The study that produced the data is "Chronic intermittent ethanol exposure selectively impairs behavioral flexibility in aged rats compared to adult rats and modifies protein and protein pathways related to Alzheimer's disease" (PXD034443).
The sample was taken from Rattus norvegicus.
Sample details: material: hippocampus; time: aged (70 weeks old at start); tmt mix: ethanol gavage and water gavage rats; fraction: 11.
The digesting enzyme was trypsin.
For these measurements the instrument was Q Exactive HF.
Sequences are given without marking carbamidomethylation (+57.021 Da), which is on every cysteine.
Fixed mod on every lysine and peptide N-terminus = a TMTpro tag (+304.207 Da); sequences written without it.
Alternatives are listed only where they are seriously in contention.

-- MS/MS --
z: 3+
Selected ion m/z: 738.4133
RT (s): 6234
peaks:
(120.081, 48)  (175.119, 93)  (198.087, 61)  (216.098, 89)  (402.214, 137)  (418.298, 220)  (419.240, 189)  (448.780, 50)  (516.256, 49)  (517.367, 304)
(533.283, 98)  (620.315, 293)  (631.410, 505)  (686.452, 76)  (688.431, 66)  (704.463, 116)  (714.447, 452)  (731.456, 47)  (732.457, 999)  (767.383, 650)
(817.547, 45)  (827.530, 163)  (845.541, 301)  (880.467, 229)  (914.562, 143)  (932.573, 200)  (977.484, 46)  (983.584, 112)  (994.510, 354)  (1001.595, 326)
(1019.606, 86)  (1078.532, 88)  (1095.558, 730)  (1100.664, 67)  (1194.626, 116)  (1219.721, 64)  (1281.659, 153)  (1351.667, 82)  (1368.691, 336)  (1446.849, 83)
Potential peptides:
1. LVNTLSSVTNLFSNPFR (confidence 0.99)
Molecular formula: C94[13C]7H162N24[15N]2O29; Observed mass: 2212.218 Da; Order taken from the database: P15-F16
Assignments: 120.081 -> Imm-F; 175.119 -> y1; 198.087 -> internal NT-18; 216.098 -> internal NT; 402.214 -> y3-17; 418.298 -> b1; 419.240 -> y3; 516.256 -> y4-17; 517.367 -> b2; 533.283 -> y4; 620.315 -> y5; 631.410 -> b3; 704.463 -> a4; 714.447 -> b4-18; 732.457 -> b4; 767.383 -> y6; 817.547 -> a5; 827.530 -> b5-18; 845.541 -> b5; 880.467 -> y7; 914.562 -> b6-18; 932.573 -> b6; 977.484 -> y8-17; 994.510 -> y8; 1001.595 -> b7-18; 1019.606 -> b7; 1078.532 -> y9-17; 1095.558 -> y9; 1100.664 -> b8-18; 1194.626 -> y10; 1219.721 -> b9; 1281.659 -> y11; 1351.667 -> y12-17; 1368.691 -> y12; 1446.849 -> b11